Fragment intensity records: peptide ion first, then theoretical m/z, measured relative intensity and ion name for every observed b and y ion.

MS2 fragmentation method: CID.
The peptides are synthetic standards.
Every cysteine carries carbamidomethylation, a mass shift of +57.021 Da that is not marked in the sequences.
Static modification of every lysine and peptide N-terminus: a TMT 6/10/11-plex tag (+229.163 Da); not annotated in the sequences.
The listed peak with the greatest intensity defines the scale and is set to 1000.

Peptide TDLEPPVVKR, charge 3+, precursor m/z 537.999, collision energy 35
{414.287, 20} [y5²⁺];{446.245, 100} [b2];{462.813, 1000} [y6²⁺];{559.329, 30} [b3]
{583.877, 130} [y8²⁺];{641.390, 10} [y9²⁺];{688.371, 360} [b4];{719.440, 50} [b9²⁺]
{827.566, 10} [y5];{924.619, 10} [y6]

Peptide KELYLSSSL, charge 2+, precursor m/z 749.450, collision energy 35
{393.198, 20} [y4];{496.813, 465} [b4²⁺];{506.282, 20} [y5];{553.355, 1000} [b5²⁺]
{587.428, 222} [b1];{596.871, 970} [b6²⁺];{640.387, 727} [b7²⁺];{669.345, 81} [y6]
{683.903, 727} [b8²⁺];{716.471, 141} [b2];{829.555, 131} [b3];{992.618, 202} [b4]
{1105.702, 172} [b5];{1192.734, 40} [b6];{1279.766, 10} [b7]

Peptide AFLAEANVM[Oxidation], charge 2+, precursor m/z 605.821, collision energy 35
{265.122, 171} [y2];{301.207, 13} [b1];{379.165, 92} [y3];{448.276, 26} [b2]
{450.202, 118} [y4];{561.360, 92} [b3];{579.244, 92} [y5];{632.397, 158} [b4]
{650.281, 39} [y6];{761.440, 276} [b5];{763.365, 26} [y7];{832.477, 224} [b6]
{910.434, 13} [y8];{946.520, 448} [b7];{1045.588, 1000} [b8]